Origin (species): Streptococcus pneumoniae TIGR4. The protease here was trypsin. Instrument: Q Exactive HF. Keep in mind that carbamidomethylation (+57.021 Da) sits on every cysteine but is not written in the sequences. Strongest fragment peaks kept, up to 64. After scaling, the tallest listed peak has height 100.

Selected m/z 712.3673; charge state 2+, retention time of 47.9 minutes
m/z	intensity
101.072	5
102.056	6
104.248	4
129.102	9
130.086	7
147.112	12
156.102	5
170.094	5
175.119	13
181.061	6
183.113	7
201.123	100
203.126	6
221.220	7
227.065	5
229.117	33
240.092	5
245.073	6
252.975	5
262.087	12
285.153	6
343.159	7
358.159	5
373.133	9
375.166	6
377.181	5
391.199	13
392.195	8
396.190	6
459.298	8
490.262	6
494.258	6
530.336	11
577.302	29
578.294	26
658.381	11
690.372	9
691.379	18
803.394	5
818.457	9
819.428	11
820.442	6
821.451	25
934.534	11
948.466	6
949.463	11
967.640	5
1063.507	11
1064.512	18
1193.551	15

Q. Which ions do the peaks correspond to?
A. immonium Q (101.072), immonium E (102.056), y1-H2O (129.102), y1-NH3 (130.086), y1 (147.112), a2 (201.123), b2 (229.117), int. AGGV (285.153), b3 (343.159), int. NM[Oxidation]I (375.166), y5 (459.298), y6 (530.336), y7 (658.381), y8 (821.451), y9 (934.534)

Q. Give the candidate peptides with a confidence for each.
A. VENM[Oxidation]IYQAGGVVK
Assignment confidence: secure, 99%

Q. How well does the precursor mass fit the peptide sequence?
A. Error in ppm: +1.6 (calculated m/z 712.3661).

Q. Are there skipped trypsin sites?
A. Missed sites: 0.